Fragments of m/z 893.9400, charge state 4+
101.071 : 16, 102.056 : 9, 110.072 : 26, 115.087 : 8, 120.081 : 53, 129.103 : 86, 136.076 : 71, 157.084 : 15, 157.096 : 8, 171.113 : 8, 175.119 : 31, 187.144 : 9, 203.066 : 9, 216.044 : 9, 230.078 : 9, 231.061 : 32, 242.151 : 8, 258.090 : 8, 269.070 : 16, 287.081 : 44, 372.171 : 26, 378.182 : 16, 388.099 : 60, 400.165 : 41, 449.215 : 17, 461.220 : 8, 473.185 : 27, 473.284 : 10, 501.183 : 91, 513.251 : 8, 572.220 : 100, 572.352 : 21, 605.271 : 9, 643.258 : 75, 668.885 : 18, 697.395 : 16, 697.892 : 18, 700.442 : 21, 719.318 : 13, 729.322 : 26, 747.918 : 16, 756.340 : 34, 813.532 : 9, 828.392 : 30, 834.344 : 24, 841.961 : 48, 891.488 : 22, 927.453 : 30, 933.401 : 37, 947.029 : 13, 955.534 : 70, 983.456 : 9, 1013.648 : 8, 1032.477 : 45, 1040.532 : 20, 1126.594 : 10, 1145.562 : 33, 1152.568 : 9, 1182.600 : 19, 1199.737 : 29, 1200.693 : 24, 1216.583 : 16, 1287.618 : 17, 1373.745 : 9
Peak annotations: [(175.12, "y1 +R"), (473.28, "y4 +NLA"), (572.35, "y5 +V"), (700.44, "y6 +K"), (813.53, "y7 +L"), (1013.65, "y9 +SI"), (668.89, "y12^2+ +HGE"), (697.40, "y13^2+ +G"), (747.92, "y14^2+ +T"), (841.96, "y16^2+ +ST"), (891.49, "y17^2+ +V"), (955.53, "y19^2+ +GA"), (1126.59, "y22^2+ +NDI"), (157.10, "b2 +VG"), (729.32, "b7"), (947.03, "y19-NH3^2+"), (129.10, "a2"), (242.15, "LGA internal"), (102.06, "imm. E"), (110.07, "imm. H"), (136.08, "imm. Y"), (697.89, "y13^2+ isotope")]
Potential peptides:
- VGDSPC[Carbamidomethyl]LGAGGYADNDIGAVSTTGHGESILKVNLAR isolated at M+1 (0.70)
- VGDSPC[Carbamidomethyl]LGAGGYADN[Deamidated]DIGAVSTTGHGESILKVNLAR (0.20)
The 1 Da shift has two readings: isotope or deamidation.
Taxon: Homo sapiens; Measured neutral mass: 3571.731 Da (M+1 peak)

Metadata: The sample under study is from Homo sapiens. Sample conditions: material: peripheral blood mononuclear cells; treatment: untreated control; extract: cytoplasmic proteins; method: LC-MS/MS, Q Exactive. Proteins were digested with trypsin. The peptide ions were fragmented by HCD.